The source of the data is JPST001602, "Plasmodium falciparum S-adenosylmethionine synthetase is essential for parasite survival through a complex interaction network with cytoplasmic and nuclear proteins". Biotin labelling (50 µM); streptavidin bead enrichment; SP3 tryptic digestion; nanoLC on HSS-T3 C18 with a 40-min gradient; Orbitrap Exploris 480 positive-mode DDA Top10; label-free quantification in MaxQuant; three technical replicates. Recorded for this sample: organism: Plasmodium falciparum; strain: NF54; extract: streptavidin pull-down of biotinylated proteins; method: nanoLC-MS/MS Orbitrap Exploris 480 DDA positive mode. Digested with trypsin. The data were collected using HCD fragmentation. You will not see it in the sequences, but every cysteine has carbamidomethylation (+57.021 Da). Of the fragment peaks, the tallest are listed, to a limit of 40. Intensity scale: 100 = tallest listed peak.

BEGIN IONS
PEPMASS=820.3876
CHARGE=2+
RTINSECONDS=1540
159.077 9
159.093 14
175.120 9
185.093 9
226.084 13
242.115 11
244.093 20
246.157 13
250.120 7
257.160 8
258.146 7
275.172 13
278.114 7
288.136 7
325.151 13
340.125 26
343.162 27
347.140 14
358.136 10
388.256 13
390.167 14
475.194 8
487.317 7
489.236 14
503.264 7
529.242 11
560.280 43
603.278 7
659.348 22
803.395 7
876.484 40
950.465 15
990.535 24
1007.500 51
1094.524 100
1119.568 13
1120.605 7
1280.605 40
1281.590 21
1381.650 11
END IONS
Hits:
1) ENNYENPYEVIQK, very strong
PTMs: none
Monoisotopic mass: 1638.7526 Da
Share of listed intensity explained: 30%
Bond coverage: 7 of 12
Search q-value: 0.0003
Observed mass: 1638.761 Da
Ion assignments:
ion	m/z
b2-H2O	226.084
b2	244.093
y2-H2O	257.160
y2-NH3	258.146
y2	275.172
b3-H2O	340.125
b3	358.136
y3	388.256
int PYE	390.167
int PYEV	489.236
y7	876.484
y8	990.535
y9	1119.568